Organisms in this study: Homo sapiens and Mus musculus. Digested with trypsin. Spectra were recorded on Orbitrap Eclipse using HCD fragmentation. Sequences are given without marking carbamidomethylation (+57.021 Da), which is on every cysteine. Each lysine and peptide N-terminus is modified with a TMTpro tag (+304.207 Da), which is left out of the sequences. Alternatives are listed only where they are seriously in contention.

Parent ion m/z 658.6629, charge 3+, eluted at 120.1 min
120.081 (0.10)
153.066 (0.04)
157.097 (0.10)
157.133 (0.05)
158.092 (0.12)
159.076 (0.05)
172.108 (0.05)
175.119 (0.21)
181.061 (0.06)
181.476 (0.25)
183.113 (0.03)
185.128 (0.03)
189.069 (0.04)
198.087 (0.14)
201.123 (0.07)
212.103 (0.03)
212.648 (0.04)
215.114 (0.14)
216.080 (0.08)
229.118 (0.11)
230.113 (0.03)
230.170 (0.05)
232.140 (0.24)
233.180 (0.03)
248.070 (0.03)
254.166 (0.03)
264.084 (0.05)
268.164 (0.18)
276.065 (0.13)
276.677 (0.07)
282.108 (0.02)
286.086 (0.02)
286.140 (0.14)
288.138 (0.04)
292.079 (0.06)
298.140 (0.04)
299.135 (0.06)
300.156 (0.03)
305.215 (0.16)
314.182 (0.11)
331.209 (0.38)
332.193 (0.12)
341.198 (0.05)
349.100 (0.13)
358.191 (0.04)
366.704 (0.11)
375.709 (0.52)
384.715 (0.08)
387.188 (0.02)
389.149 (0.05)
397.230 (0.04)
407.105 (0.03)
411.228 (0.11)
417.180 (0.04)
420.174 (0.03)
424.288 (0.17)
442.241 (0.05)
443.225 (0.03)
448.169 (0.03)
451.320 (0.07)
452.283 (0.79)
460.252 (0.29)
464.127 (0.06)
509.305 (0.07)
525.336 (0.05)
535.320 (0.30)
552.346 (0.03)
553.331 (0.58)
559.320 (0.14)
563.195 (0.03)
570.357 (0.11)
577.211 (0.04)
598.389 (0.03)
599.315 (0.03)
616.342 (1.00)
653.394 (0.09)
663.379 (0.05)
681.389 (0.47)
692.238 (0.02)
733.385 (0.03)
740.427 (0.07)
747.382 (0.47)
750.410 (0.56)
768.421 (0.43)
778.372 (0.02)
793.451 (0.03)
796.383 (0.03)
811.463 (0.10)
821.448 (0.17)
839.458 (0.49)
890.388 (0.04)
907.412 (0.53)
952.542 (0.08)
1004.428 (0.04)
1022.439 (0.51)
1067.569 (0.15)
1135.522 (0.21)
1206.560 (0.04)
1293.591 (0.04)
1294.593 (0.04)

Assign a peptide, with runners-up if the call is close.
  FTQSALDCMGVEVGR [99%]

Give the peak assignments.
y6 (616.342); b1 (452.283); b2 (553.331); b4-H2O (750.410); y8 (907.412); y9 (1022.439); b5 (839.458); y7 (747.382); b3 (681.389); b4 (768.421); y3 (331.209); b2-H2O (535.320); y4 (460.252); y2 (232.140); y10 (1135.522); y1 (175.119); b5-H2O (821.448); a1 (424.288); intact tag (305.215); b7 (1067.569); int. GVE (286.140); y5 (559.320); y2-NH3 (215.114); int. CMG (349.100); int. DC (276.065); y1-NH3 (158.092); int. LD (229.118); y3-NH3 (314.182); a5 (811.463); imm(F) (120.081); int. GV (157.097); a3 (653.394); b6 (952.542); a4 (740.427); int. LD-CO (201.123); int. DCMG (464.127); int. CM (292.079); int. AL-CO (157.133); int. SA (159.076); b3-H2O (663.379); int. LDC (389.149); int. CM-CO (264.084); a2 (525.336); y4-H2O (442.241); y8-NH3 (890.388); y11 (1206.560); y9-H2O (1004.428); int. MGVE (417.180); int. MG (189.069); y12 M+1 (1294.593); int. MGV (288.138); y12 (1293.591); y6-NH3 (599.315); int. ALD (300.156); int. TQ-H2O (212.103); int. CMGV (448.169); y4-NH3 (443.225); int. AL (185.128); int. DCM (407.105); int. TQ (230.113); int. DC-CO (248.070); int. SALD (387.188)

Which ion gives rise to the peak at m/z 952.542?
mz=952.542; ion=b6; description=the first 6 residues (FTQSAL), charge 1+